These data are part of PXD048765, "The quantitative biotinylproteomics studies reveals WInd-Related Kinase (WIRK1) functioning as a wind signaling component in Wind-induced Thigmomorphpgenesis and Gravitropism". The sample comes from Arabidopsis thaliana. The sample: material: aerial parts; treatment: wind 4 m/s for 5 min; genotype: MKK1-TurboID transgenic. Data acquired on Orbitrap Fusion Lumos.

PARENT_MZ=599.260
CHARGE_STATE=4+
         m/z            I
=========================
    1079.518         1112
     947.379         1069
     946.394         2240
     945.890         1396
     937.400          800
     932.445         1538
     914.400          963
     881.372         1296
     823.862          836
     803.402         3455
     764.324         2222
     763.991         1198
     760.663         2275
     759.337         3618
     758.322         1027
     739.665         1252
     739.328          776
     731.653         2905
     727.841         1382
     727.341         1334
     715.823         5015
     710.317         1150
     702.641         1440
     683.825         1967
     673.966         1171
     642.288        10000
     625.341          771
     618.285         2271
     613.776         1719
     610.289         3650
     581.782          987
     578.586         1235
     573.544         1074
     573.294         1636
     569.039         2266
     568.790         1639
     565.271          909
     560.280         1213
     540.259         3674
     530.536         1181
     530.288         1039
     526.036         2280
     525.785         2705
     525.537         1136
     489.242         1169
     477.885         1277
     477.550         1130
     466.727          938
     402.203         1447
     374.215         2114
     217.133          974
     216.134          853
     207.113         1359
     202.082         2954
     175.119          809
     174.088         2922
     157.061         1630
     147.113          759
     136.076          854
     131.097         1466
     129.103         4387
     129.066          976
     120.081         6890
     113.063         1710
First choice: NSSSKEDESFGM[Oxidation]FEGKEDAQR
Reliability: 0.99
Runners-up: none
Mods: oxidation on M12
Molecular formula: C97H148N28O41S
Monoisotopic mass: 2393.0077 Da
Cleavages seen: 17 of 20
Observed mass: 2393.011 Da
Annotated peaks: 120.081 = immonium F; 174.088 = a_2; 175.119 = y_1; 202.082 = b_2; 216.134 = int. SK; 374.215 = y_3; 402.203 = y_7++; 466.727 = y_8++; 477.550 = y_12+++; 477.885 = y_12+++ 13C; 489.242 = y_4; 540.259 = y_9++; 581.782 = y_10-CH4SO++; 610.289 = y_11-CH4SO++; 613.776 = y_10++; 618.285 = y_5; 642.288 = y_11++; 683.825 = y_12-CH4SO++; 702.641 = y_18+++; 715.823 = y_12++; 727.341 = y_13-CH4SO++; 727.841 = y_13-CH4SO++ 13C; 731.653 = y_19+++; 759.337 = y_13++; 760.663 = y_20+++; 803.402 = y_7; 823.862 = y_14++; 881.372 = y_15++; 932.445 = y_8; 945.890 = y_16++; 946.394 = y_16++ 13C; 1079.518 = y_9